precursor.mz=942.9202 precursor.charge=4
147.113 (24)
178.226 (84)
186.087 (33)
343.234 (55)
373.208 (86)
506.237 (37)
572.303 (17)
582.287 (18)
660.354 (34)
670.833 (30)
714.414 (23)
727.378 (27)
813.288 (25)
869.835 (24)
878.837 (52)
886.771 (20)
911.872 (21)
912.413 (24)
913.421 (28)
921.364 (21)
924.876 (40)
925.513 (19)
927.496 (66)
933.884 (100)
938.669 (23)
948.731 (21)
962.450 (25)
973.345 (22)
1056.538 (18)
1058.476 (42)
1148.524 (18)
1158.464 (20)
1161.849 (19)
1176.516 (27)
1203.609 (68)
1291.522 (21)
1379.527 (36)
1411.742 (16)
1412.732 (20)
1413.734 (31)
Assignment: ANTSSDLEKDDDAYKTEDSDDIHFEPVVQMPEK (90%)
Modifications: none; Elemental formula: C159H242N40O64S; Precursor error: -3.1 ppm; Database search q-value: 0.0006; Protein match: E3 SUMO-protein ligase RanBP2 (Ranbp2, Q9ERU9); Location: 1827-1859; Species: Mus musculus; Observed mass: 3767.652 Da; Residues whose order the peaks leave open: A1-N2, T3-D12, A13-K15, T16-D21, P26-M30, P31-E32
Matched peaks:
m/z 147.11: y1
m/z 373.21: y3
m/z 927.50: y8
m/z 1056.54: y9
m/z 1203.61: y10
m/z 670.83: y11++
m/z 727.38: y12++
m/z 1058.48: y18++
m/z 186.09: b2
m/z 1291.52: b12
m/z 1158.46: b21++
m/z 938.67: prec-NH3++++

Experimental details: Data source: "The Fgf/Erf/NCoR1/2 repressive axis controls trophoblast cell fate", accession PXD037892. Organism of origin: Mus musculus. Cleaved with trypsin. MS2 fragmentation method: HCD.